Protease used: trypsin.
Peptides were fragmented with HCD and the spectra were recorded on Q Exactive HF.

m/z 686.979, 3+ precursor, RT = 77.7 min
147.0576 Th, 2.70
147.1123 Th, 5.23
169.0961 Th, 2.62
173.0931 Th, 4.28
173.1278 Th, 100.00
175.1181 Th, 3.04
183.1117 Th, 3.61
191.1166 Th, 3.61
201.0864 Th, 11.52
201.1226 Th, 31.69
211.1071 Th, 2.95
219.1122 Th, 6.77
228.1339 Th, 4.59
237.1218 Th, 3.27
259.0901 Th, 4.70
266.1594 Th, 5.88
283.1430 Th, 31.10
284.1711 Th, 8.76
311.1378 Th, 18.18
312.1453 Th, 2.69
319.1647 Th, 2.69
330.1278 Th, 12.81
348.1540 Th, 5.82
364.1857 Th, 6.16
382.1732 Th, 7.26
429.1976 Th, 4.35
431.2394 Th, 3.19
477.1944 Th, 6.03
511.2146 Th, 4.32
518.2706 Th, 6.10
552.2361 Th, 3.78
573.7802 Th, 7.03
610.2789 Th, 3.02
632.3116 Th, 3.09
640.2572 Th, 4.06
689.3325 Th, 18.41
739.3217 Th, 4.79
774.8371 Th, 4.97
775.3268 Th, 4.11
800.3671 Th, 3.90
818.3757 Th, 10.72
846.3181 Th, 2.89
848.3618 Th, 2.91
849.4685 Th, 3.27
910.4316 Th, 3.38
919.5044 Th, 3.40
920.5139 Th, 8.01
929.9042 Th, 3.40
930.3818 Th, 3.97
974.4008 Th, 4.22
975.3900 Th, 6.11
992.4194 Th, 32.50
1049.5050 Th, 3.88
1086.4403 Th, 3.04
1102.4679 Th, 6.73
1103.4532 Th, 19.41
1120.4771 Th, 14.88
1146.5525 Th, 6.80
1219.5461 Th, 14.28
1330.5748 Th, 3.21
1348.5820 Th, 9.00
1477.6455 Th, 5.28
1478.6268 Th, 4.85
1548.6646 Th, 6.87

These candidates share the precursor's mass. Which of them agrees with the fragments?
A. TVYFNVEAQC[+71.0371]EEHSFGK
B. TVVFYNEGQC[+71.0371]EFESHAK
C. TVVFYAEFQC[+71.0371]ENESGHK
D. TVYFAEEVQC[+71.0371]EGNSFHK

D fits best. b and y ions that find a matching peak: 7 for A, 5 for B, 7 for C and 20 for D.

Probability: 0.90
Labelled peaks: 173.13: a2; 992.42: y8; 201.12: b2; 283.14: internal YF-CO; 1103.45: y9-NH3; 689.33: y6; 311.14: internal YF; 1120.48: y9; 1219.55: y10; 330.13: internal AEE; 201.09: internal AE; 818.38: y7; 1348.58: y11; 284.17: y2; 382.17: internal YFA; 1548.66: y13; 219.11: internal FA; 1102.47: y9-H2O; 364.19: b3; 975.39: y8-NH3; 518.27: y4; 477.19: internal FAEE; 266.16: y2-H2O; 348.15: internal FAE; 1477.65: y12; 147.11: y1; 774.84: y13 2+; 739.32: y12 2+; 259.09: internal EE; 228.13: internal VQ; 429.20: internal AEEV; 511.21: internal YFAE; 173.09: internal AE-CO; 974.40: y8-H2O; 800.37: y7-H2O; 552.24: y9-NH3 2+; 183.11: b2-H2O; 191.12: internal FA-CO; 929.90: y15 2+; 1330.57: y11-H2O; 431.24: y3; 632.31: y5; 610.28: y10 2+; 848.36: y14 2+